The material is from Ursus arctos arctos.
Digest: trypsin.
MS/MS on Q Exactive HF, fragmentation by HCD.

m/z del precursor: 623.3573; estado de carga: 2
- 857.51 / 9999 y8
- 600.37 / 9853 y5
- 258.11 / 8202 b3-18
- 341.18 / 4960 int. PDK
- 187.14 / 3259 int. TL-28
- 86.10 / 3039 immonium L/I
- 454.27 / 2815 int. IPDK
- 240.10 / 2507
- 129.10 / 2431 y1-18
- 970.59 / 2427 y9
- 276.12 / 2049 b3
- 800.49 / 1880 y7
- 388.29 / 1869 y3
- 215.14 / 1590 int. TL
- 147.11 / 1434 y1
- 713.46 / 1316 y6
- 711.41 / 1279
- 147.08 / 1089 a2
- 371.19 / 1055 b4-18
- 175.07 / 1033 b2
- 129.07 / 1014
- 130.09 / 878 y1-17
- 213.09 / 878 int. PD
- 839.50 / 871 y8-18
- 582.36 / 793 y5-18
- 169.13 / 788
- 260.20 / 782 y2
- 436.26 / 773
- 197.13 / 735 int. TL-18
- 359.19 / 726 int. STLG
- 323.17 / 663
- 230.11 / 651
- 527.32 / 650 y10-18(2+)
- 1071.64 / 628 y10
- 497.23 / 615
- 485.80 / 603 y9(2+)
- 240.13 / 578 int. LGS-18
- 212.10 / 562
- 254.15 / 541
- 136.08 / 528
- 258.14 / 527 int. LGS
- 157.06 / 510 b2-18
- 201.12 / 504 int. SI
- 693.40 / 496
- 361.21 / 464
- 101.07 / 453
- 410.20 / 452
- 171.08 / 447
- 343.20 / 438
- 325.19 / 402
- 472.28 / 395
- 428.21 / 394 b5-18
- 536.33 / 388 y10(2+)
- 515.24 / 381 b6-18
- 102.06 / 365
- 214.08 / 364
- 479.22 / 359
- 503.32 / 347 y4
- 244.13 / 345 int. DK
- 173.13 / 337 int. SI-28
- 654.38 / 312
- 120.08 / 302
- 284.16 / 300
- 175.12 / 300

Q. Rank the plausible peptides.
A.
#1 SSTLGSIPDKLK, probability 0.99

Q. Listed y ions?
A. y1, y2, y3, y4, y5, y6, y7, y8, y9 and y10.

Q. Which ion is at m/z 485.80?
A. That's y9(2+) at m/z 485.80, in other words the last 9 residues (LGSIPDKLK), charge 2+.